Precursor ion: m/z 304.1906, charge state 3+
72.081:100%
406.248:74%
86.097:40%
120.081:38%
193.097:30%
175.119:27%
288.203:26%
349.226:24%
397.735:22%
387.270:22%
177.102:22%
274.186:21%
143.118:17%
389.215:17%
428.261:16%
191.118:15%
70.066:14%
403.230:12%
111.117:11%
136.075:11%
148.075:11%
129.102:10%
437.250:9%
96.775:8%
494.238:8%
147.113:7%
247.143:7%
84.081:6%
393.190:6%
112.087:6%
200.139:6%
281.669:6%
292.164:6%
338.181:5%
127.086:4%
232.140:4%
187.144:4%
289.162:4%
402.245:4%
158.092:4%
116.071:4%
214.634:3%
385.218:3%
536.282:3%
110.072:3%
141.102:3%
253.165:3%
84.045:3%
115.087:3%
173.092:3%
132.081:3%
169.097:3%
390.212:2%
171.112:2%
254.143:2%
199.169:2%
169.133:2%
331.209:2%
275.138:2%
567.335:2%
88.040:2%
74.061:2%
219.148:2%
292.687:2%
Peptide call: VNLRPVGR
Certainty: 99%
Lower-ranked matches: n/a
Modifications: none
Error: -0.9 ppm
Explained intensity: 46%
Precursor neutral mass: 909.550 Da
Order not shown by the fragments: none
Peak labels: Imm-P at 70.066, Imm-V at 72.081, Imm-L/I at 86.097, Imm-R-NH3 at 112.087, y1-NH3 at 158.092, y1 at 175.119, y4 2+ at 214.634, y2 at 232.140, y5 2+ at 292.687, y3 at 331.209, y6 2+ at 349.226, y7-NH3 2+ at 397.735, y7 2+ at 406.248, y4 at 428.261, y5-NH3 at 567.335

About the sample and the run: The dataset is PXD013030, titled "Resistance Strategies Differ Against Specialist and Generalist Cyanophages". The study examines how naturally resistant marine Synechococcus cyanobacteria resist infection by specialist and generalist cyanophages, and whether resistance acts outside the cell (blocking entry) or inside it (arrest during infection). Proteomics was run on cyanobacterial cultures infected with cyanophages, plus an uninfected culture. Enzymatic digestion was performed using trypsin. Instrument and fragmentation method: Q Exactive, HCD.